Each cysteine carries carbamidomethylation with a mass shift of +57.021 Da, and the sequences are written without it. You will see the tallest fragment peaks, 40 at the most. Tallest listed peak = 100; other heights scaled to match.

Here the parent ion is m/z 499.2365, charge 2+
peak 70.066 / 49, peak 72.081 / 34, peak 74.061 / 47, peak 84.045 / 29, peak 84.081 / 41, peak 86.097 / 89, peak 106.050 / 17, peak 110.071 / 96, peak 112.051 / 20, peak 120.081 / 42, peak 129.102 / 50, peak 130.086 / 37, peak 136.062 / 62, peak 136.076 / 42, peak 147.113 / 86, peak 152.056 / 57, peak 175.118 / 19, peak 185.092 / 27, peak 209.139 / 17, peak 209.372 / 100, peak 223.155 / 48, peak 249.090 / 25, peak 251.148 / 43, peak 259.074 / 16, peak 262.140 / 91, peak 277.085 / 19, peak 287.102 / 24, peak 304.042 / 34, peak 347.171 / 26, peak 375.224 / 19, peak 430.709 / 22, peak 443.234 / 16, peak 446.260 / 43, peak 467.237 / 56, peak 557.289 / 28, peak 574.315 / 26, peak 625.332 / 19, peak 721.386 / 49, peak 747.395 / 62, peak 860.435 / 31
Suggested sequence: M(+15.99)EFQAIDK (99%)
Calculated mass: 996.4586 Da
Mass error: -0.2 ppm
Share of listed intensity explained: 47%
From protein: Calcium-binding protein TgpCaBP (TGRH88_074190, A0A7J6K452)
Protein positions: 120-127
Species: Toxoplasma gondii
Order not shown by the fragments: M1-E2
Labelled peaks: 84.045 (immonium E-H2O) | 84.081 (immonium K-NH3) | 86.097 (immonium L/I) | 120.081 (immonium F) | 129.102 (y1-H2O) | 130.086 (y1-NH3) | 147.113 (y1) | 249.090 (a2) | 259.074 (b2-H2O) | 262.140 (y2) | 277.085 (b2) | 347.171 (internal FQA) | 375.224 (y3) | 446.260 (y4) | 467.237 (p-CH4SO++) | 557.289 (y5-NH3) | 574.315 (y5) | 721.386 (y6)

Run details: The sample under study is from Toxoplasma gondii. Cleaved with trypsin. MS used: Q Exactive HF.